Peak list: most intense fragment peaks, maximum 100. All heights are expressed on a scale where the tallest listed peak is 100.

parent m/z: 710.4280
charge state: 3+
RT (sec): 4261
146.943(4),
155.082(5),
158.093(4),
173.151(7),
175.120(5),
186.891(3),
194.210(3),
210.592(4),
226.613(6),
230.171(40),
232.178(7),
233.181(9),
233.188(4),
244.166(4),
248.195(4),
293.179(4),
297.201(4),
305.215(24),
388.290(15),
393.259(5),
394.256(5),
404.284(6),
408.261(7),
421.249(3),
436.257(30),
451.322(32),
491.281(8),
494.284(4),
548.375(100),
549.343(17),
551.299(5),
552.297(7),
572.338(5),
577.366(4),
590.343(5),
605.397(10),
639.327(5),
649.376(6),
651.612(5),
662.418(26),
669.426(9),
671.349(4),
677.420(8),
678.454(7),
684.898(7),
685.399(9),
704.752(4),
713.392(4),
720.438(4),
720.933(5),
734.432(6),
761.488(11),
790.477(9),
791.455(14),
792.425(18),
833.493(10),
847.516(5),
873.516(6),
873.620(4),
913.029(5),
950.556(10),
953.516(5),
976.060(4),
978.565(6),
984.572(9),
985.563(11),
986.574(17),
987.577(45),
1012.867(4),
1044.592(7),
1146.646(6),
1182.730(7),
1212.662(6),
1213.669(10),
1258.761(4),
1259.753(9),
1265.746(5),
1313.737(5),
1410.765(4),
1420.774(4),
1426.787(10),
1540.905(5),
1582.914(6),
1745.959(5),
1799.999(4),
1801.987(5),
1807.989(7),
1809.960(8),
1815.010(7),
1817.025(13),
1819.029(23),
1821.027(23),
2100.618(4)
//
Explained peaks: 305.215 is cleaved tag, 408.261 is a1, 436.257 is b1, 451.322 is y1, 548.375 is y2, 549.343 is b2, 577.366 is int. SGK(+304.21), 662.418 is y3, 669.426 is y7++, 684.898 is b7++, 685.399 is b7++ iso1, 704.752 is parent-NH3+++, 734.432 is b8++, 761.488 is y4, 791.455 is b9++, 792.425 is b4, 847.516 is y10++
Ranking:
* (+304.21)-MIQDSGK(+304.21)VNPK(+304.21) (prob. 99%)
Modifications: a TMTpro tag on the N-terminus, a TMTpro tag on K7 and a TMTpro tag on K11 | Chemical formula: C75[13C]21H164N18[15N]6O26S | Precursor mass error: +5.9 ppm | Explained intensity: 36% | Backbone bonds with an ion: 7 of 10 | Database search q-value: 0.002 | Protein: Dedicator of cytokinesis protein 9 (Dock9, Q8BIK4) | Order not shown by the fragments: Q3-D4, S5-K7

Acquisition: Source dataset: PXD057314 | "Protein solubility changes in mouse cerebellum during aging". Material from Mus musculus was analysed. Sample conditions: run type: fraction series; material: cerebellum; fraction: 20. Proteins were cut into peptides with trypsin. Instrument: Orbitrap Exploris 480 (fragmentation by HCD).